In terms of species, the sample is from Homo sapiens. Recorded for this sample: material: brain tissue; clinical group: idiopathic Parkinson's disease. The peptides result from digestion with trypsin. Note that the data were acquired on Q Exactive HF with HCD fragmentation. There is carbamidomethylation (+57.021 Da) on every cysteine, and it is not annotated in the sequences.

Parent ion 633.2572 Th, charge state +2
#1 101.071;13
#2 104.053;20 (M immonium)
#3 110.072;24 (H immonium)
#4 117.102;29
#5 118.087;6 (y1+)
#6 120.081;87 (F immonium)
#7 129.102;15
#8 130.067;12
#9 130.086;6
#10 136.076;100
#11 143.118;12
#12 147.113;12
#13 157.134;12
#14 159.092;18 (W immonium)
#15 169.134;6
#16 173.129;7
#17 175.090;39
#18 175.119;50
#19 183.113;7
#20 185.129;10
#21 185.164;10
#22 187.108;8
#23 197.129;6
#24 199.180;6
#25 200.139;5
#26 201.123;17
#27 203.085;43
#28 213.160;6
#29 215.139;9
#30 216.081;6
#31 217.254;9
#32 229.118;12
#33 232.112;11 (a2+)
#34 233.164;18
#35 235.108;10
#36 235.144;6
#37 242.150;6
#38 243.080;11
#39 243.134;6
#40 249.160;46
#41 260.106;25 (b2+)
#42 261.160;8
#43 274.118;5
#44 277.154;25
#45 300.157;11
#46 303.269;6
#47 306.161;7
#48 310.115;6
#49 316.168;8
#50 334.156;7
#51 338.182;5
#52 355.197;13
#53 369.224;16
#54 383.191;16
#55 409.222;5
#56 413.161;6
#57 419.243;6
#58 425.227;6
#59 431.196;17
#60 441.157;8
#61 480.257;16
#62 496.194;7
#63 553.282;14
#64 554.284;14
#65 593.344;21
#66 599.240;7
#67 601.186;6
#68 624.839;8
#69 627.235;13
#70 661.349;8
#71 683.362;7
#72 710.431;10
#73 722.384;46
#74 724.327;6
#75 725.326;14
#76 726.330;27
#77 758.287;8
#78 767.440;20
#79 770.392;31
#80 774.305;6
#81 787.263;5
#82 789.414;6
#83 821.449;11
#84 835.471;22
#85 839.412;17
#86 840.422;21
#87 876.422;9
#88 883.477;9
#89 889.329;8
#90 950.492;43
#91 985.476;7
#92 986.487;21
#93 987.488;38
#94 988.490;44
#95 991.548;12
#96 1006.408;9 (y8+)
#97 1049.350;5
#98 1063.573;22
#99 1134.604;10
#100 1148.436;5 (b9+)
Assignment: VCMGDHWFDV
P(correct): 0.60
Other possibilities: something else, 0.40
Probable second peptide in the scan: MALDIEIAAYR (2+), giving 175.119 is y1+ | 203.085 is b2+ | 316.168 is b3+ | 338.182 is y2+ | 409.222 is y3+ | 431.196 is b4+ | 480.257 is y4+ | 593.344 is y5+ | 722.384 is y6+ | 835.471 is y7+ | 950.492 is y8+ | 1063.573 is y9+